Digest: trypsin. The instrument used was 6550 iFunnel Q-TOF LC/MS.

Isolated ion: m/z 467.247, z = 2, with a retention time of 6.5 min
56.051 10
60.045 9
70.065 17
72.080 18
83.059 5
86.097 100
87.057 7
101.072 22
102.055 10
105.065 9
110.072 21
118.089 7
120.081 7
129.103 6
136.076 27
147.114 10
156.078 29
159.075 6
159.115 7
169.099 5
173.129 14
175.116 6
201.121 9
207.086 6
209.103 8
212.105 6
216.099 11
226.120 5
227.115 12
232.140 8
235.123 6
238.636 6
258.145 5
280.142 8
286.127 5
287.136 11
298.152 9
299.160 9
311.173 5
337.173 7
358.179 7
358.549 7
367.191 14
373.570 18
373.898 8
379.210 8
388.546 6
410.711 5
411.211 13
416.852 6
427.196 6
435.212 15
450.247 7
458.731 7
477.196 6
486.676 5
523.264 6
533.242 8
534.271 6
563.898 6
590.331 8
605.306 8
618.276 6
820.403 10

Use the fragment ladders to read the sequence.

The precursor ion at m/z 467.247 carries charge 2+, so its neutral mass is 932.479 Da.

The y-ion series, read from the C-terminus, with a start of 19.018 (water plus a proton):
y1 156.078: +137.060 = H
y2 227.115: +71.037 = A
y3 298.152: +71.037 = A
y4 435.212: +137.060 = H
y5 534.271: +99.059 = V
y6 605.306: +71.035 = A
y8 820.403: +215.097 = tentatively N + T, or Q + S, order unknown
From the final y ion to the whole peptide (MH+): 113.08 = L/I

That gives L[gap 215.097]AVHAAH; these steps do not settle the rest. Any L could be I.

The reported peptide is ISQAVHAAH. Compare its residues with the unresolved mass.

The gap of 215.097 is SQ, calculated 215.091.
Its calculated mass is 932.483 Da, and the precursor gives 932.479.

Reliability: 0.99
Peaks accounted for: 156.078 y(1) +H, 227.115 y(2) +A, 298.152 y(3) +A, 435.212 y(4) +H, 534.271 y(5) +V, 605.306 y(6) +A, 367.191 y(7)²⁺ +Q, 820.403 y(8) +S, 410.711 y(8)²⁺, 201.121 b(2) +IS, 209.103 y(2)-H2O, 280.142 y(3)-H2O, 311.173 b(3)-H2O, 173.129 a(2), 458.731 p-NH3²⁺, 216.099 int. SQ, 287.136 int. SQA, 379.210 int. AVHA, 60.045 immonium S, 72.080 immonium V, 86.097 immonium L/I, 101.072 immonium Q, 110.072 immonium H